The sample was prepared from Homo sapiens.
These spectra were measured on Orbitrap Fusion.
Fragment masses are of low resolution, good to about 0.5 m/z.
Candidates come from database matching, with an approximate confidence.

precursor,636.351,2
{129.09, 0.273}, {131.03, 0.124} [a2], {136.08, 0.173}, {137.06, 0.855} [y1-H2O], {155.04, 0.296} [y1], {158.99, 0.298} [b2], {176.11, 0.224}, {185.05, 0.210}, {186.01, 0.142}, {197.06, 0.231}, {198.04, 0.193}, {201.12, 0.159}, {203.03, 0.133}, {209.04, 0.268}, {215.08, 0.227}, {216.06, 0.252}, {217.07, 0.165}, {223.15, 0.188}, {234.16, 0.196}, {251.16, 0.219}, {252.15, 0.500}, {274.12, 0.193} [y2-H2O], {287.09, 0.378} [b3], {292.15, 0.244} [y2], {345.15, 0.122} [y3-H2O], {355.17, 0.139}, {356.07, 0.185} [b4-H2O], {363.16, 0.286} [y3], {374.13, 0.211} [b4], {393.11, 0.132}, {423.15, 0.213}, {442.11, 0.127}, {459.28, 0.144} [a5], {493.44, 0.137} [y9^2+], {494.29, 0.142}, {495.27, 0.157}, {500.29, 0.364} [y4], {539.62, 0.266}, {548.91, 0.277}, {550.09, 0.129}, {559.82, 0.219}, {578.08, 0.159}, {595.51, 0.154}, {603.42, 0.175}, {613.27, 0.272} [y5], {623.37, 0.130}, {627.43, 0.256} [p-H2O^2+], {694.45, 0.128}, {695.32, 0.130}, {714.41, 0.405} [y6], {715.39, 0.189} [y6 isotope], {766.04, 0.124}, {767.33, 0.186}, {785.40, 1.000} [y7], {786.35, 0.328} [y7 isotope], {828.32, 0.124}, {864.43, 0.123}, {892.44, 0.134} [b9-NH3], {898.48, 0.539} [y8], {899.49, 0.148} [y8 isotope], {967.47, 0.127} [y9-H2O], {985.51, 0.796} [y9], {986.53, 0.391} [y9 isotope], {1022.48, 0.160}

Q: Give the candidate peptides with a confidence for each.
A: TGQSLATLHAHK(+8) [almost certain, 99%]

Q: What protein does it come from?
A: pre-mRNA 3' end processing protein WDR33 (WDR33, Q9C0J8), residues 277 to 288.

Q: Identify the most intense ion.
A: The peak at m/z 785.40 is assigned to y7, which represents the last 7 residues (ATLHAHK), charge 1+.